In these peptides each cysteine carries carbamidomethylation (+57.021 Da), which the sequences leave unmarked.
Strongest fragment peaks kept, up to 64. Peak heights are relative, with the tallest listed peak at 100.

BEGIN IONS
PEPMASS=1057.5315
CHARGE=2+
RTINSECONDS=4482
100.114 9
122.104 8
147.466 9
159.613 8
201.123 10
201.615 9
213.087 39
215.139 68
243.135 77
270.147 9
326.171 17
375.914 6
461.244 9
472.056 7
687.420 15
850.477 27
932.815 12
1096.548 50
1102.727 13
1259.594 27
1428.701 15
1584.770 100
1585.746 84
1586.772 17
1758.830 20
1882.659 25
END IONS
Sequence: ELISSPDLYMDYILQASR
Reliability: 0.90
Alternatives: n/a
Formula: C94H148N22O31S
Calculated monoisotopic mass: 2113.0402 Da
Precursor error: +3.9 ppm
Backbone bonds with an ion: 8 of 17
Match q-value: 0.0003
From protein: Serine protease (TPE_0763, S6A859)
Residues: 377-394
Observed mass: 2113.048 Da
Residues whose order the peaks leave open: E1-L2, P6-L8, M10-D11, Q15-R18
Explained peaks: {"461.244": "y4", "687.420": "y6", "850.477": "y7", "1096.548": "y9", "1259.594": "y10", "1584.770": "y13", "1758.830": "y15", "243.135": "b2", "215.139": "a2", "201.123": "internal IS", "213.087": "internal PD", "326.171": "internal PDL"}

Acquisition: Experimental condition: organism: Treponema pedis; material: cell pellet. The enzyme used for digestion was trypsin. Acquisition instrument: Q Exactive.